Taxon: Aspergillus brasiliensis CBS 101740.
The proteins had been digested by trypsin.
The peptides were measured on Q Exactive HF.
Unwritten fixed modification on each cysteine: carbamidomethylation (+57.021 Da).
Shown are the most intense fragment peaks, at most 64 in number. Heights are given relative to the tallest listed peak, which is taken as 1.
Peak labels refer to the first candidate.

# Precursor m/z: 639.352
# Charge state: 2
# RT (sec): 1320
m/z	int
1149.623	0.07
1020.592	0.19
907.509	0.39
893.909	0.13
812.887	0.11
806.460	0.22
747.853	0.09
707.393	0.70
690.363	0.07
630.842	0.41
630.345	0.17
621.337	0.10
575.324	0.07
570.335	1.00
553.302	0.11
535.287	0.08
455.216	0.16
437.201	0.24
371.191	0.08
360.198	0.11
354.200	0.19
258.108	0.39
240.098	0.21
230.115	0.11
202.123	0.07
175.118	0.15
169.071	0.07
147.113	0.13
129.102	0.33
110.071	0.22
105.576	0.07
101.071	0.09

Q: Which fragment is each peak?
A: y(6) = 570.335, y(7) = 707.393, precursor-17^2 = 630.842, y(9) = 907.509, b(2) = 258.108, y(8) = 806.460, imm. H = 110.071, b(2)-18 = 240.098, y(7)^2 = 354.200, y(10) = 1020.592, precursor-18^2 = 630.345, b(4)-17 = 455.216, y(1) = 175.118, y(4) = 360.198, a(2) = 230.115, b(5)-18 = 553.302, a(1) = 101.071, b(3) = 371.191, y(11)^2 = 575.324

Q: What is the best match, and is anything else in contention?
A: QEITVHPIGGAR
Conf.: 99%

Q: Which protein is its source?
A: Cholesterol oxidase (ASPBRDRAFT_204420, A0A1L9URA2), residues 597 to 608.

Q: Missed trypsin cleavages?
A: There are none.

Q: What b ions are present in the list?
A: b2 and b3.

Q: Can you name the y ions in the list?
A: y1, y4, y6, y7, y8, y9, y10 and y11.